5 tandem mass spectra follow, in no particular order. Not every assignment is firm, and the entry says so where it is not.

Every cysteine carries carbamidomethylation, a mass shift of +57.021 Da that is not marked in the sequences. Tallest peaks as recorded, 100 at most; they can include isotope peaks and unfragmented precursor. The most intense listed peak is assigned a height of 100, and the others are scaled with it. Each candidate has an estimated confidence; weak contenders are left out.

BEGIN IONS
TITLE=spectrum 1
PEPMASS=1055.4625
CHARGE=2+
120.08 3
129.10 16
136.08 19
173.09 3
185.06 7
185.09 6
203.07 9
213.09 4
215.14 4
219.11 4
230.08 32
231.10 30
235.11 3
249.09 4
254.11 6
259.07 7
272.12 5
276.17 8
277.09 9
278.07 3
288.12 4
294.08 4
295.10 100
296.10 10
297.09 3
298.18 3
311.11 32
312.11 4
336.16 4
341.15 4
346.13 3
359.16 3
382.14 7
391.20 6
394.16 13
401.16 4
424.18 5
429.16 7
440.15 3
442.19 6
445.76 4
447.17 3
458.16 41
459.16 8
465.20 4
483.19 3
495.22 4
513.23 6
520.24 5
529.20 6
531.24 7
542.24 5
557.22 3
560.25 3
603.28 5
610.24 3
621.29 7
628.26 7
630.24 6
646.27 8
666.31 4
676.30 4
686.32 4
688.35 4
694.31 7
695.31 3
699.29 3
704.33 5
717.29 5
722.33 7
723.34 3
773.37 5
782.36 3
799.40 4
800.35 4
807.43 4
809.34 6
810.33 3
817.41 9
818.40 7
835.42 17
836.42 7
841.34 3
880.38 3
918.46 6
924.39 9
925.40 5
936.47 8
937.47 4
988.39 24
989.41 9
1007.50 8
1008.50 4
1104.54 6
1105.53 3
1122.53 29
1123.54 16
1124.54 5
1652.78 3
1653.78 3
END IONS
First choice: (ac)-RM(ox)T(ph)KAFDVVLAHTS(ph)CR (confidence 55%); else (ac)-RM(ox)T(ph)KAFDVVLAHT(ph)SCR (confidence 35%)
Too few site-determining ions to place the modification firmly.
Observed mass: 2108.910 Da
Assignments for the first candidate: y4 (603.28) | y7 +LAH (924.39) | y9 +VV (1122.53) | b2 +(ac)-RM(ox) (346.13) | b7 (988.39) | y5-18 (722.33) | y9-18 (1104.54) | b3-98 (429.16) | b4-98 (557.22) | b5-98 (628.26) | imm(F) (120.08) | y9 M+1 (1123.54)

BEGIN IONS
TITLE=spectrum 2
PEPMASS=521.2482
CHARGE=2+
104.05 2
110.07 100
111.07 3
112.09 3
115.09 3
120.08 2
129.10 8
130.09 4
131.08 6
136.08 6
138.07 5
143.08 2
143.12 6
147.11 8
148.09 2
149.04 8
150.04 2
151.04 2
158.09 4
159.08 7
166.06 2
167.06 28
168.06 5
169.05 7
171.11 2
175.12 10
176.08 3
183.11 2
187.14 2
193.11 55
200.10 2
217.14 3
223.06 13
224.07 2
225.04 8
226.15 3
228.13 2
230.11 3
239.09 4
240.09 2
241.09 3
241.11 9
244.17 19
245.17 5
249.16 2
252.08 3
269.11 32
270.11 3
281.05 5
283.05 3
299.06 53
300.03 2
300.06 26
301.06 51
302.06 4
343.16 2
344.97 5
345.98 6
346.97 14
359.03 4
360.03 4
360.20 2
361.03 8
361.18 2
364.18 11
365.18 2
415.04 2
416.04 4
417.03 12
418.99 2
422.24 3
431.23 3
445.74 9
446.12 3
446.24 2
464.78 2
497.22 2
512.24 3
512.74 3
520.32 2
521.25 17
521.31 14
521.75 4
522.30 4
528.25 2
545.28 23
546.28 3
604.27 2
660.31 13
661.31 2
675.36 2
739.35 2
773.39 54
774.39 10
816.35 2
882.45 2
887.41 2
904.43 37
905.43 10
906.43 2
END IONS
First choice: no confident match
Observed mass: 1040.482 Da

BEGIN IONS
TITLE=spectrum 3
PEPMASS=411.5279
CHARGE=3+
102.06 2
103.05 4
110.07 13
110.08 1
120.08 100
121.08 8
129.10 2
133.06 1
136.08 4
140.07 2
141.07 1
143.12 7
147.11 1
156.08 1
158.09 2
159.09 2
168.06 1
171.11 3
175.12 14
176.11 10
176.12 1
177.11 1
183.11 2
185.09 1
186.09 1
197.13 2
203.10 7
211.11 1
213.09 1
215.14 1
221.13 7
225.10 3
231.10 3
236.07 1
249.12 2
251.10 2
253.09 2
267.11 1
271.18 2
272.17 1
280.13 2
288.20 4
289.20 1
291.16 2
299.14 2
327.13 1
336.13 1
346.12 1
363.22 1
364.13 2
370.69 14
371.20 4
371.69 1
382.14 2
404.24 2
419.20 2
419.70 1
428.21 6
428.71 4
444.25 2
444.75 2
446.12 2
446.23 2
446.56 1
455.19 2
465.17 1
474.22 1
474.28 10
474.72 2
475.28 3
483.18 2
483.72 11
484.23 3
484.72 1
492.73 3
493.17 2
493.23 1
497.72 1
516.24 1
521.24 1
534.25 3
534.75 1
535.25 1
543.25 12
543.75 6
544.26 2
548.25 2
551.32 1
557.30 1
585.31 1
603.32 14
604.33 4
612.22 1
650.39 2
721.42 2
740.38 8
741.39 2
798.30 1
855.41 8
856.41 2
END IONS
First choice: M(ox)TKDERS(ph)LR at M+1 (confidence 99%)
Observed mass: 1231.562 Da (M+1 peak); Order not shown by the fragments: T2-K3, E5-S7
Assignments: y1 +R (175.12) | y2 +L (288.20) | y5 +ERS(ph) (740.38) | y5^2 (370.69) | y6 +D (855.41) | y6^2 (428.21) | y8^2 +TK (543.25) | y1-17 (158.09) | b2-18 (231.10) | b4-18 (474.28) | b5-18 (603.32) | a1 (120.08) | a2 (221.13) | y7-17^2 or y7-18^2 (483.72) | b5-18 M+1 (604.33) | y5 M+1 (741.39) | y6 M+1 (856.41)

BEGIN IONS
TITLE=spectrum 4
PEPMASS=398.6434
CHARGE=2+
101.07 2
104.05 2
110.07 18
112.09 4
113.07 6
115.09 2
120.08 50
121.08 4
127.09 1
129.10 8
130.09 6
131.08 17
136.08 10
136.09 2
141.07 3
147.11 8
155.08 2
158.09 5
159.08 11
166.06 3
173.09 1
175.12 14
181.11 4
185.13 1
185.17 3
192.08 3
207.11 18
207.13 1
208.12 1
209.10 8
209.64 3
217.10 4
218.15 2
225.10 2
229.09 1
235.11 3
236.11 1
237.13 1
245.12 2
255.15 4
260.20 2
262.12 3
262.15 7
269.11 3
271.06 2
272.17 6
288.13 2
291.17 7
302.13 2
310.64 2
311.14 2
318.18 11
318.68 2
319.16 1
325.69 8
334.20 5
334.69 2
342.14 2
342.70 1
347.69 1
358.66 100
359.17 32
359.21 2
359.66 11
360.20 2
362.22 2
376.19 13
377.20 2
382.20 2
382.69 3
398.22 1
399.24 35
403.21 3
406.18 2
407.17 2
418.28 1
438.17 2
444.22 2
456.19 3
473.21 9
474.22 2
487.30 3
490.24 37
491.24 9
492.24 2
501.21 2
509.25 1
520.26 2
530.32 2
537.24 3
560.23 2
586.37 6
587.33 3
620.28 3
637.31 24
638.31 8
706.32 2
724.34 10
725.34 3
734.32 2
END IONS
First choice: AST(ph)S(ph)AAK at M+1 (confidence 95%)
Observed mass: 795.272 Da (M+1 peak); Order not shown by the fragments: S4-A6
Assignments: y1 +K (147.11) | y4 +S(ph)AA (456.19) | y5 +T(ph) (637.31) | y6 +S (724.34) | b2 +AS (159.08) | y1-18 (129.10) | y3-17 (272.17) | y5-17 (620.28) | b2-18 (141.07) | a2 (131.08) | y5 M+1 (638.31) | y6 M+1 (725.34)

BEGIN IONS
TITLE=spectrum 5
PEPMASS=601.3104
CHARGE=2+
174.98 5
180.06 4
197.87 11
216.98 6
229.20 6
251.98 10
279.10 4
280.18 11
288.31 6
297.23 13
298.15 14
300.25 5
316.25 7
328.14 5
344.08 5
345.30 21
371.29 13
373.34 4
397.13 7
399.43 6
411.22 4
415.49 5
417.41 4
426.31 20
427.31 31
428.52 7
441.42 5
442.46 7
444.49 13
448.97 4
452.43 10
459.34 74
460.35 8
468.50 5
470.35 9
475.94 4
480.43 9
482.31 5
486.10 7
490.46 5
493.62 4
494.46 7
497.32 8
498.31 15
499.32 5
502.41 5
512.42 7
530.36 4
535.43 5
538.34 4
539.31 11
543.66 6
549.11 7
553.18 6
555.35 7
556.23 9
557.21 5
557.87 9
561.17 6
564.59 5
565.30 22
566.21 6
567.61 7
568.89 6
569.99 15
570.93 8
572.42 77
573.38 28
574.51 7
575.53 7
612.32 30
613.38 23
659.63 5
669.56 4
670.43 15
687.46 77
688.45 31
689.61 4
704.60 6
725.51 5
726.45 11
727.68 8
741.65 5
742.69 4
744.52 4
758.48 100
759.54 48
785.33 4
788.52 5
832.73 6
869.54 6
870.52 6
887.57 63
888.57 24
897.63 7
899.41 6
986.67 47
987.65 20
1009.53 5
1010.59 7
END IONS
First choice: unidentified
Observed mass: 1200.606 Da

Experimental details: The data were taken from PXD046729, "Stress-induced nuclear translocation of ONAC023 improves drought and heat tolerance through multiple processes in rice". Biological source: Oryza sativa. Run on LTQ Orbitrap Velos. Fragment m/z values are accurate only to about 0.5.